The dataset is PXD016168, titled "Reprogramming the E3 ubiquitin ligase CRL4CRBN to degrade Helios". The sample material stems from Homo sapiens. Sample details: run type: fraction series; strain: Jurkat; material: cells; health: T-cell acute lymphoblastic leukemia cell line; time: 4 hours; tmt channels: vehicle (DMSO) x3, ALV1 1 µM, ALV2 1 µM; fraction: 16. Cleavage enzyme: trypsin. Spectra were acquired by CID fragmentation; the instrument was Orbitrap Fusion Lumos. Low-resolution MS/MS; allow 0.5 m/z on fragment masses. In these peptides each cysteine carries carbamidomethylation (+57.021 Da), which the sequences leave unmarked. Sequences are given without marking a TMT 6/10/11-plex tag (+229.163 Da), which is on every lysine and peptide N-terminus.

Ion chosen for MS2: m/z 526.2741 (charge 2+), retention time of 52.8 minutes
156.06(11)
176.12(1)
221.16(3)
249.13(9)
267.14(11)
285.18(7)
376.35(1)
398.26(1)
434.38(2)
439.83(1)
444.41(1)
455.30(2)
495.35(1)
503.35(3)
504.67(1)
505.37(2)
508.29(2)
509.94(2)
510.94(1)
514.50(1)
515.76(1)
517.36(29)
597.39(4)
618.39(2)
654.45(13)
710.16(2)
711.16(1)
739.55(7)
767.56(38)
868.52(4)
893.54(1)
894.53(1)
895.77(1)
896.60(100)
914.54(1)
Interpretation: GFYGIEH - very strong, 99%
PTMs: only the fixed ones
Chemical formula: C47[13C]4H71N10[15N]O13
Theoretical neutral mass: 1050.5337 Da
Intensity explained: 84%
Cleavages seen: 5 of 6
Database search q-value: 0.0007
Protein: General transcription factor IIE subunit 1 (GTF2E1, P29083)
Species: Homo sapiens
Neutral mass: 1050.534 Da
Termini: one end was not made by the enzyme
Stretches of unproven order: G1-F2
Peaks accounted for:
156.06(11) <y(1)>
176.12(1) <?>
221.16(3) <?>
249.13(9) <?>
267.14(11) <y(2)-H2O>
285.18(7) <y(2)>
376.35(1) <?>
398.26(1) <y(3)>
434.38(2) <b(2)>
439.83(1) <?>
444.41(1) <?>
455.30(2) <?>
495.35(1) <?>
503.35(3) <?>
504.67(1) <?>
505.37(2) <?>
508.29(2) <?>
509.94(2) <?>
510.94(1) <?>
514.50(1) <?>
515.76(1) <?>
517.36(29) <precursor-H2O^2+>
597.39(4) <b(3)>
618.39(2) <?>
654.45(13) <b(4)>
710.16(2) <?>
711.16(1) <?>
739.55(7) <a(5)>
767.56(38) <b(5)>
868.52(4) <a(6)>
893.54(1) <?>
894.53(1) <?>
895.77(1) <?>
896.60(100) <b(6)>
914.54(1) <?>